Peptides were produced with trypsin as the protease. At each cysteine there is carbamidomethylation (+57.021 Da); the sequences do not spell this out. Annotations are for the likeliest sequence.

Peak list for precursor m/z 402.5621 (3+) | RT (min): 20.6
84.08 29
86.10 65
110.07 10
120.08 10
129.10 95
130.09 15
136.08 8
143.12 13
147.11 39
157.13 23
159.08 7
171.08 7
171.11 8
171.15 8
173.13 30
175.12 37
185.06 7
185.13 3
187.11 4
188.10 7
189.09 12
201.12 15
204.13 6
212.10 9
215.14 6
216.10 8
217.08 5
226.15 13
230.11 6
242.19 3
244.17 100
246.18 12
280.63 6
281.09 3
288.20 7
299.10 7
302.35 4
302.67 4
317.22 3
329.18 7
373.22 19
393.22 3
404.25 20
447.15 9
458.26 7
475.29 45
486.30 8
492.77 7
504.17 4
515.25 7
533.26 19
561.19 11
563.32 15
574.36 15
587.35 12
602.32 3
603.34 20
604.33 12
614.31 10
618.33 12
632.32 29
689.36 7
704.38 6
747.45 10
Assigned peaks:
ion	m/z
K-NH3 immonium	84.08
y1-H2O	129.10
y1-NH3	130.09
y1	147.11
ASA-H2O internal	212.10
ASA internal	230.11
y2	246.18
y3	317.22
VASA internal	329.18
y8-NH3(2+)	393.22
y4	404.25
y5-NH3	458.26
y5	475.29
b5-H2O	515.25
b5	533.26
y6	574.36
a6	604.33
b6-H2O	614.31
b6	632.32
First choice: SSKTEVVASAVK
Posterior probability: 0.99
PTMs: none | Chemical formula: C51H92N14O19 | Calculated monoisotopic mass: 1204.6663 Da | Share of listed intensity explained: 39% | Backbone bonds with an ion: 7 of 11 | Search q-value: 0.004 | Observed mass: 1204.664 Da